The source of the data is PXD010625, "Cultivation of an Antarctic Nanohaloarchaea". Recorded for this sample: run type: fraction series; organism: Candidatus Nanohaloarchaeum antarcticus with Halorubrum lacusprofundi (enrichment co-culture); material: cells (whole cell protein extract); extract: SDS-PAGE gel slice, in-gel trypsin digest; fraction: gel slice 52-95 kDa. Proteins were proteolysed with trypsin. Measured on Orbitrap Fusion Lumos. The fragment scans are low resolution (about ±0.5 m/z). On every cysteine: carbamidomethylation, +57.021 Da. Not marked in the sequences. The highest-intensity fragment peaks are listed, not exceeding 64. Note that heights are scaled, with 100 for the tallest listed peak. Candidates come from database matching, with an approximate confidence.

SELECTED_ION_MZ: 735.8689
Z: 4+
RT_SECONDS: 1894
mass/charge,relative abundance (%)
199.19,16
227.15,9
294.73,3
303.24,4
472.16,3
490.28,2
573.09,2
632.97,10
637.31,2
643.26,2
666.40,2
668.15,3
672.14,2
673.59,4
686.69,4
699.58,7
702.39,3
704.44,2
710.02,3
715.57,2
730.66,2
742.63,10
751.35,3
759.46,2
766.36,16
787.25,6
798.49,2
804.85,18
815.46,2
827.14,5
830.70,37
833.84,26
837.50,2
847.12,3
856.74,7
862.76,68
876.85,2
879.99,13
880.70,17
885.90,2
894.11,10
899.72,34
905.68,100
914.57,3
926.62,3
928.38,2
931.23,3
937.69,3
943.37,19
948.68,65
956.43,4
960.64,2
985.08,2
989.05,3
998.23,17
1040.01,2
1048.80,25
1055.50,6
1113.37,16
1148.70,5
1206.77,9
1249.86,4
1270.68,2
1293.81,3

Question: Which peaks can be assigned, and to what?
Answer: y2 303.24 | y4++ 294.73 | y13++ 751.35 | y15++ 830.70 | y16++ 879.99 | y17++ 948.68 | y17+++ 632.97 | y18++ 998.23 | y19++ 1048.80 | y20++ 1113.37 | y21++ 1148.70 | y21+++ 766.36 | y22+++ 804.85 | y23++ 1249.86 | y23+++ 833.84 | y24+++ 862.76 | y25+++ 905.68 | y26+++ 943.37 | b2 227.15 | y6-NH3 815.46 | y25-H2O+++ 899.72 | b9-H2O 928.38 | a2 199.19 | y20+++ or y13-H2O++ 742.63

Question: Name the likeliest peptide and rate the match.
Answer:
1. LLESSDAETVHVSAETGLVAVEDREQR | 0.99

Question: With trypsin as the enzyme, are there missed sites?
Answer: 1 missed: after R24.

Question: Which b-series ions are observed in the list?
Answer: b2.

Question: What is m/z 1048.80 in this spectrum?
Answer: m/z 1048.80, ion y19++, the last 19 residues (TVHVSAETGLVAVEDREQR), charge 2+.